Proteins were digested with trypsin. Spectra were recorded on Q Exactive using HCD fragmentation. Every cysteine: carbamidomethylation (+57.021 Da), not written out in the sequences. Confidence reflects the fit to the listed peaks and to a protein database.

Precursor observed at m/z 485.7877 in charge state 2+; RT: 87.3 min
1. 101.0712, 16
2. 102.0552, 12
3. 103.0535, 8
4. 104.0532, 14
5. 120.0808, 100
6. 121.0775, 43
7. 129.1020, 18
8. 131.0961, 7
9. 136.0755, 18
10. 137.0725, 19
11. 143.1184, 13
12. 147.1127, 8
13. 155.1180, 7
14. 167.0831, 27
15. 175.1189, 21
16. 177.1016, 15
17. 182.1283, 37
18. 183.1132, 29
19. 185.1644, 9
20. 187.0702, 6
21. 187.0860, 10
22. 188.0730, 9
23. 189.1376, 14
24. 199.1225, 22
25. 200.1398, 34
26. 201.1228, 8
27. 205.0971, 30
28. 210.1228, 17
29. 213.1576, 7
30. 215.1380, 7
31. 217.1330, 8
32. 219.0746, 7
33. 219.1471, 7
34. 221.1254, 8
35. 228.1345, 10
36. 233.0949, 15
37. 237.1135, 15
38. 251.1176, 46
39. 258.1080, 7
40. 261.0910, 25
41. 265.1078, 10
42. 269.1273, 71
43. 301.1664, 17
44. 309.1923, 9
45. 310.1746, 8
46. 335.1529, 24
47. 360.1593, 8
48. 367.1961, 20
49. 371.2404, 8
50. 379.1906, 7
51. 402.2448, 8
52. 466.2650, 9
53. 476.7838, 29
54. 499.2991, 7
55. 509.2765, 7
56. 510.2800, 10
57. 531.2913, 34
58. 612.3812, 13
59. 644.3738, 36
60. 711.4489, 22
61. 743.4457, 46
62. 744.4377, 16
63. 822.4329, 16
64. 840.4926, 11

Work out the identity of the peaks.
y1 (175.1189) | y3 (402.2448) | y4 (531.2913) | y5 (644.3738) | y6 (743.4457) | b2 (228.1345) | b2-H2O (210.1228) | b3-H2O (309.1923) | b3-NH3 (310.1746) | a1 (101.0712) | a2 (200.1398) | precursor-H2O++ (476.7838) | imm. E (102.0552)

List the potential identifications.
1. QVVIENLR - 0.99

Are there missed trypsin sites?
No.